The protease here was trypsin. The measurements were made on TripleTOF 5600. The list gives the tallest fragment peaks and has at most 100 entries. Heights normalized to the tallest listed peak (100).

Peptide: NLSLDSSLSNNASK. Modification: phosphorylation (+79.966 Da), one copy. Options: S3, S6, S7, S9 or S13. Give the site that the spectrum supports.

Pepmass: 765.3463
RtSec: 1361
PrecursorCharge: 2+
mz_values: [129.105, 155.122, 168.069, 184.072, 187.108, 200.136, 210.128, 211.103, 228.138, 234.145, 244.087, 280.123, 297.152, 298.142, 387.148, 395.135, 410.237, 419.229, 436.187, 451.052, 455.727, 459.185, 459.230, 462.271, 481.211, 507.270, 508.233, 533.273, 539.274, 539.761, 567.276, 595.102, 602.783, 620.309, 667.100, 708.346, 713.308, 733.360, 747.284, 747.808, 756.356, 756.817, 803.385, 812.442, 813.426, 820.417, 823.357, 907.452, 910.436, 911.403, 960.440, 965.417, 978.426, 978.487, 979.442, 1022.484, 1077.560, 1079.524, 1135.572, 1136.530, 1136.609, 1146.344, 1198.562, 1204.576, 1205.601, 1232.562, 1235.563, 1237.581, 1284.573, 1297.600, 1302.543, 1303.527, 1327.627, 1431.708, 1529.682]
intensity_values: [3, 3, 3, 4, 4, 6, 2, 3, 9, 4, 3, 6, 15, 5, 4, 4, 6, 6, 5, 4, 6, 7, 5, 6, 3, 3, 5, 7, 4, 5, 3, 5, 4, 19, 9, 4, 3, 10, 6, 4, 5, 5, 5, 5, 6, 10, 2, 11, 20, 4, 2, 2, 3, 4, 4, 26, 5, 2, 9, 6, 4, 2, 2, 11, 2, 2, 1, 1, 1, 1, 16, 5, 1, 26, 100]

A modification at S3 accounts for y9 at 907.452, y10 at 1022.484 and y11 at 1135.572, whereas one at S6 does not. Compatible with y8 at 820.417, y9 at 907.452 and y10 at 1022.484: S3. Not compatible: S7. With the modification on S3 there is a fit to y6 at 620.309, y9 at 907.452 and y10 at 1022.484; with it on S9 there is not. The modification is assigned to S3: NLS(+79.97)LDSSLSNNASK.

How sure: 99%
Labelled peaks: 200.136 (a2), 210.128 (b2-H2O), 228.138 (b2), 234.145 (y2), 297.152 (b3-H3PO4), 395.135 (b3), 410.237 (b4-H3PO4), 419.229 (y4), 533.273 (y5), 620.309 (y6), 756.356 (precursor-H2O²⁺), 803.385 (y8-NH3), 820.417 (y8), 907.452 (y9), 1022.484 (y10), 1135.572 (y11), 1198.562 (b12-H3PO4), 1204.576 (y12-H3PO4), 1284.573 (y12-H2O), 1302.543 (y12)